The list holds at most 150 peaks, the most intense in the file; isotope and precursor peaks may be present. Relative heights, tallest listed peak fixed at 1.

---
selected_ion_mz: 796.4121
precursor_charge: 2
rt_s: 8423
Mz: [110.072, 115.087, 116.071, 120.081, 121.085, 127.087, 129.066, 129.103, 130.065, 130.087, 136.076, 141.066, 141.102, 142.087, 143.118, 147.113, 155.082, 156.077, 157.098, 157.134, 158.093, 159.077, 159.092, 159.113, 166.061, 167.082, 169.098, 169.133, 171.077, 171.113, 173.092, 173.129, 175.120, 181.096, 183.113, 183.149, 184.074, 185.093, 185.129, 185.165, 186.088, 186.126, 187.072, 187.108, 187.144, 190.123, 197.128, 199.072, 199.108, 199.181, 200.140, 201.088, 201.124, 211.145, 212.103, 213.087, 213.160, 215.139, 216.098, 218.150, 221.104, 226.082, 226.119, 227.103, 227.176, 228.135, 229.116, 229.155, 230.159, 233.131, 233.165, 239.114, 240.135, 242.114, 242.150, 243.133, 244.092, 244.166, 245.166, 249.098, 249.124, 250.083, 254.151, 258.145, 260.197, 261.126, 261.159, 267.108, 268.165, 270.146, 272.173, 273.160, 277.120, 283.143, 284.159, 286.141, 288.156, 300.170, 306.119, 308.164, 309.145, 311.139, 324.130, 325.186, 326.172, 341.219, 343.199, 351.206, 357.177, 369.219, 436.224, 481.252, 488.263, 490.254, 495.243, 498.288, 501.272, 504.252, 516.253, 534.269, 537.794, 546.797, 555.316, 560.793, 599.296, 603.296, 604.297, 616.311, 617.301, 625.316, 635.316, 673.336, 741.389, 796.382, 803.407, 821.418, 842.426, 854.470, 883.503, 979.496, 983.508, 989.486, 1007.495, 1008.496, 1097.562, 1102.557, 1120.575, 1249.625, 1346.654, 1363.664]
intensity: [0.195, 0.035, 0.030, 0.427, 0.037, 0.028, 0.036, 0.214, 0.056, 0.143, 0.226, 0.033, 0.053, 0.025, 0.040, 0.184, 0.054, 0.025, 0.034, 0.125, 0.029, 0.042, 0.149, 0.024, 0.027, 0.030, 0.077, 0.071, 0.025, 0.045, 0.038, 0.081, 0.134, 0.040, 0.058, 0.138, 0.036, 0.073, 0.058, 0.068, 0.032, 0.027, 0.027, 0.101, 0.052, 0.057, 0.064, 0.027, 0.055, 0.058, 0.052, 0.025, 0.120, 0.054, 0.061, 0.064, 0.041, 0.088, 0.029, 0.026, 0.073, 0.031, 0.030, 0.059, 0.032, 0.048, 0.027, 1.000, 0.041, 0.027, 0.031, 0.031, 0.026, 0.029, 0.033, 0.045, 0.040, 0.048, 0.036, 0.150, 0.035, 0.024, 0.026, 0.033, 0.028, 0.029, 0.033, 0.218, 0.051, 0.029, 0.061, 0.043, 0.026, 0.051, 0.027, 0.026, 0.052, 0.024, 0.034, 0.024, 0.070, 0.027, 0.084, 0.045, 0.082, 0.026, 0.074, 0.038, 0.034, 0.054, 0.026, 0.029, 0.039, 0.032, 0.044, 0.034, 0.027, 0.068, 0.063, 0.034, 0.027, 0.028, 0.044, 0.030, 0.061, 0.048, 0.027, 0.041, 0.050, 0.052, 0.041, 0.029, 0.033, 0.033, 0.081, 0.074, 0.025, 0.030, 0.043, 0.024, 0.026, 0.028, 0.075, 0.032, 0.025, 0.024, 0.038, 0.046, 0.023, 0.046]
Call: EHGPLTK(cm)WIENPI [0.75] / none of these [0.25]
Annotation: 110.072: imm. H; 159.092: imm. W; 211.145: y2-H2O+; 229.155: y2+; 230.159: y2+ 13C; 239.114: a2+; 249.098: b2-H2O+; 267.108: b2+; 268.165: int(GPL); 306.119: b3-H2O+; 324.130: b3+; 325.186: y3-H2O+; 326.172: y3-NH3+; 343.199: y3+; 357.177: int(IEN); 495.243: b8-H2O++; 504.252: b8++; 516.253: b5-H2O+; 534.269: b5+; 560.793: b9++; 616.311: b10-H2O++; 617.301: b6-H2O+; 625.316: b10++; 635.316: b6+; 673.336: b11-H2O++; 803.407: b7-H2O+; 821.418: b7+; 979.496: a8+; 989.486: b8-H2O+; 1007.495: b8+; 1008.496: b8+ 13C; 1120.575: b9+; 1249.625: b10+; 1346.654: b11-NH3+; 1363.664: b11+

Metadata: The study covers Caenorhabditis elegans and Homo sapiens. The digestion used trypsin. MS2 spectra: HCD, acquired on Q Exactive HF.